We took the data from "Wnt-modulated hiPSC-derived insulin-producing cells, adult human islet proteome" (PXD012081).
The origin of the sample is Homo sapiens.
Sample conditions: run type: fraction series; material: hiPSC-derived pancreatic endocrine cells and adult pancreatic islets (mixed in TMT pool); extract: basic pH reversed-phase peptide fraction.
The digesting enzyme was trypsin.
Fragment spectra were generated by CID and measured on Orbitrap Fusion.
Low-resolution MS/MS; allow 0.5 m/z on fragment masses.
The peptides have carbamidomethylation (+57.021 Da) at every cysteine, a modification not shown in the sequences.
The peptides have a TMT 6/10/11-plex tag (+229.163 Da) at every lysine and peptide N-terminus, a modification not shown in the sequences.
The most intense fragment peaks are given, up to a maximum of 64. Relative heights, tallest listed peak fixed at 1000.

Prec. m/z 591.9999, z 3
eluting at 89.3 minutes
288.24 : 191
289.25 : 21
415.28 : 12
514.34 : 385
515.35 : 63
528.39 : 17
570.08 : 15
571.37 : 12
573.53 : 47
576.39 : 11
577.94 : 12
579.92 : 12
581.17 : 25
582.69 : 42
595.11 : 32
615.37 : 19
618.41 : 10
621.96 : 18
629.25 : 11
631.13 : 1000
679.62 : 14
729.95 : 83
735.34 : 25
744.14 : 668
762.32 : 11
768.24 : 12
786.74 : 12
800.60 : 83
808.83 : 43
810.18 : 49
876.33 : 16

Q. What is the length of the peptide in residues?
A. 13 residues in total.

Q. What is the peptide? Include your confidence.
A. GQLSFNLRDPELR (confidence 0.99)

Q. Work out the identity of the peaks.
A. 288.24 [y2], 514.34 [y4], 515.35 [y4 13C], 573.53 [b8²⁺], 631.13 [b9²⁺], 744.14 [b11²⁺], 800.60 [b12²⁺]

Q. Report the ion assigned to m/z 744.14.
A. You are looking at b11²⁺ at m/z 744.14, which corresponds to the first 11 residues (GQLSFNLRDPE), charge 2+.